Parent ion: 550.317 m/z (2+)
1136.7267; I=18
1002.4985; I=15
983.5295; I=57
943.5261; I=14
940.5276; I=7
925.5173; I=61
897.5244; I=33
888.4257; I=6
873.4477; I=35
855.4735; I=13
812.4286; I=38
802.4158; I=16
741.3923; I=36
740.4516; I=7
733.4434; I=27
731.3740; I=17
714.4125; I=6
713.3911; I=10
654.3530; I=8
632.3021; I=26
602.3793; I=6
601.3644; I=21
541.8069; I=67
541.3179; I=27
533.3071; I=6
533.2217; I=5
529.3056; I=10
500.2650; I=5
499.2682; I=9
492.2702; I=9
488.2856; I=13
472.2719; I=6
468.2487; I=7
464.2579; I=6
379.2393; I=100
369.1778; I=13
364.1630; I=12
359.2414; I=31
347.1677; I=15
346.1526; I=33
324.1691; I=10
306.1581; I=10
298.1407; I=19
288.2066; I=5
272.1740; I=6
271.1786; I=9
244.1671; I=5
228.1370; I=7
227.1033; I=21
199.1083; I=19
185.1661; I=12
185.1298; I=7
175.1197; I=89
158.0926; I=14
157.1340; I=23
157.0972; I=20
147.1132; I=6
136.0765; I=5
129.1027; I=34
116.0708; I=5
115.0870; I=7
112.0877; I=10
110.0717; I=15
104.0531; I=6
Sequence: VGADRLEALR, probability 0.99
PTMs: none
Chemical formula: C46H82N16O15
Calculated mass: 1098.6146 Da
Cleavages seen: 8 of 9
Residues whose order the peaks leave open: V1-G2
Annotated peaks: 175.1197 (y_1) | 288.2066 (y_2) | 359.2414 (y_3) | 488.2856 (y_4) | 601.3644 (y_5) | 379.2393 (y_6++) | 943.5261 (y_8) | 472.2719 (y_8++) | 157.0972 (b_2) | 228.1370 (b_3) | 499.2682 (b_5) | 741.3923 (b_7) | 812.4286 (b_8) | 925.5173 (b_9) | 158.0926 (y_1-NH3) | 271.1786 (y_2-NH3) | 740.4516 (y_6-NH3) | 855.4735 (y_7-NH3) | 983.5295 (y_9-NH3) | 492.2702 (y_9-NH3++) | 129.1027 (a_2) | 897.5244 (a_9) | 541.3179 (p-H2O++) | 541.8069 (p-NH3++) | 157.1340 (int. AL-CO) | 185.1298 (int. AL) | 112.0877 (R-NH3 immonium)

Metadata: Sample conditions: material: cells; genotype: wild type; treatment: electron donor: methanol; dose: 20 mM; medium: sulfate basal medium with cobalt and vitamin B12; time: mid-exponential phase. Digested with trypsin. The peptide ions were fragmented by HCD; the mass spectrometer was Orbitrap Exploris 480.